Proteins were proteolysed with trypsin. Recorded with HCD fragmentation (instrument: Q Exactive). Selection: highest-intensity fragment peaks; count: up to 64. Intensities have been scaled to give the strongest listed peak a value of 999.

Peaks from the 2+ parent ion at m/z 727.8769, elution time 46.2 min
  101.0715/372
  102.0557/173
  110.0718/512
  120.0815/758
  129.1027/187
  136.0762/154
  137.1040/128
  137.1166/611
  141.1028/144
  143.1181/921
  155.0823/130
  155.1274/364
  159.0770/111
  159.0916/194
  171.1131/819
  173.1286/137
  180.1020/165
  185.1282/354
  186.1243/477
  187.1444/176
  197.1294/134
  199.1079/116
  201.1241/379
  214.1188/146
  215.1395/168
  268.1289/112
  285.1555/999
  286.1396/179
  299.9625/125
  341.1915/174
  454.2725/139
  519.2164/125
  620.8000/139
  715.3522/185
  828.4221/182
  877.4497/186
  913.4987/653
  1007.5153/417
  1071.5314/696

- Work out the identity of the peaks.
  y1 155.1274
y3 341.1915
y4 454.2725
y6 715.3522
y9 1071.5314
b2 171.1131
b3 285.1555
y1-H2O 137.1166
b3-NH3 268.1289
a2 143.1181
imm. Q 101.0715
imm. E 102.0557

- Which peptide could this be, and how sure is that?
  GLNVDQLNM(+15.99)LGEK(+8.01)
Certainty: 0.99
Close rivals: none

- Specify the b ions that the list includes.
  b2 and b3.